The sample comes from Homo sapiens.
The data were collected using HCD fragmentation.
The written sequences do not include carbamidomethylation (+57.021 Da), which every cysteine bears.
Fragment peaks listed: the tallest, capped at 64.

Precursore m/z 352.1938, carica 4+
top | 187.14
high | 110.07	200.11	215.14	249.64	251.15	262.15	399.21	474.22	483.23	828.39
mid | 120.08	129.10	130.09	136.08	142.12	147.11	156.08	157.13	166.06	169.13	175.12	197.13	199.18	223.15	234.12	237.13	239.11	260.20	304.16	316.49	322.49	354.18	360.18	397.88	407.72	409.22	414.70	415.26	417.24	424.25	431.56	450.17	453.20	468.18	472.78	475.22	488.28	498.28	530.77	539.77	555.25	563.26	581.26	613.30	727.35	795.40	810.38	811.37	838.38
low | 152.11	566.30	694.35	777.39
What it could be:
  LTILHTNDVHSR - secure, 99%
PTMs: none
Molecular formula: C60H100N20O19
Mass error: -0.9 ppm
Cleavages seen: 11 of 11
Source protein: 5'-nucleotidase (NT5E, P21589)
Location: 29-40
Neutral mass: 1404.746 Da
Order not shown by the fragments: none
Explained peaks: y1 (175.12) | y2 (262.15) | y3 (399.21) | y3++ (200.11) | y4 (498.28) | y4++ (249.64) | y5 (613.30) | y6 (727.35) | y7 (828.39) | y7++ (414.70) | y8++ (483.23) | y8+++ (322.49) | y9++ (539.77) | y9+++ (360.18) | y10+++ (397.88) | y11+++ (431.56) | b2 (215.14) | y7-H2O (810.38) | y7-NH3 (811.37) | y8-H2O++ (474.22) | y9-H2O++ (530.77) | b2-H2O (197.13) | a2 (187.14) | int(LH-CO) (223.15) | int(VH) (237.13) | int(HT) (239.11) | int(LH) (251.15) | int(HTND) (468.18) | immonium H (110.07)